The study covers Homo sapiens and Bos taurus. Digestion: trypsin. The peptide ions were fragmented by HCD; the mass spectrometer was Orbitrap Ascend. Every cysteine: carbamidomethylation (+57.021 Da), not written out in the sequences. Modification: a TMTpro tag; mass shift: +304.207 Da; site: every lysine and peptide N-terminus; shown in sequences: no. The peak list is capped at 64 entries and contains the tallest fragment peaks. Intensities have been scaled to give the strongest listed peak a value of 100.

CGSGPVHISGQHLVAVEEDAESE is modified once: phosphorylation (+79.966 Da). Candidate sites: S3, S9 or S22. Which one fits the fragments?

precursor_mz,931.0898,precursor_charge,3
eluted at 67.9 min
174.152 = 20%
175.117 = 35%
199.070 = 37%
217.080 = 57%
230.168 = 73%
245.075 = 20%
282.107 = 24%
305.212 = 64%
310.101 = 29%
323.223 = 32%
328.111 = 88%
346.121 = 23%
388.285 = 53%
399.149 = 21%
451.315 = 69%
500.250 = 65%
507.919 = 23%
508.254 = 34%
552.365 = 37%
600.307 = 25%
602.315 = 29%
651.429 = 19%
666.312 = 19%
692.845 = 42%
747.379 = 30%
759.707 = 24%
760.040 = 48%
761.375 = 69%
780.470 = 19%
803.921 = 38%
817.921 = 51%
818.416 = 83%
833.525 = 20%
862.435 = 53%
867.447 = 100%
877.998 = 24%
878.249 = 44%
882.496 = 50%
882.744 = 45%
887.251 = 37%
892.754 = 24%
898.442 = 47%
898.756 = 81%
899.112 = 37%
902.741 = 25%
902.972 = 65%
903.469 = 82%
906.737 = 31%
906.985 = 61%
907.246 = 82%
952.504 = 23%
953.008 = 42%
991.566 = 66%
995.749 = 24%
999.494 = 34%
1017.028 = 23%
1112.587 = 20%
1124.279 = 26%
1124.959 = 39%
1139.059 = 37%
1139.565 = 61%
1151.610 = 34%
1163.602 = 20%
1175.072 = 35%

S22 is the modified position, so the peptide reads CGSGPVHISGQHLVAVEEDAES[Phospho]E. b12^2+ at 761.375, b14^2+ at 867.447 and b15^2+ at 902.972: consistent with S22, not with S9. The modification must be on S22, not on S3, to fit b12^2+ at 761.375, b14^2+ at 867.447 and b15^2+ at 902.972.

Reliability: 0.99
Peak labels:
m/z 217.080: y2-H3PO4
m/z 305.212: whole tag
m/z 346.121: y3-H3PO4
m/z 500.250: b7^2+
m/z 600.307: b9^2+
m/z 666.312: b4
m/z 692.845: b11^2+
m/z 761.375: b12^2+
m/z 817.921: b13^2+
m/z 818.416: b13^2+ iso1
m/z 862.435: b6
m/z 867.447: b14^2+
m/z 902.972: b15^2+
m/z 903.469: b15^2+ iso1
m/z 952.504: b16^2+
m/z 953.008: b16^2+ iso1
m/z 999.494: b7
m/z 1017.028: b17^2+
m/z 1112.587: b8
m/z 1139.059: b19^2+
m/z 1139.565: b19^2+ iso1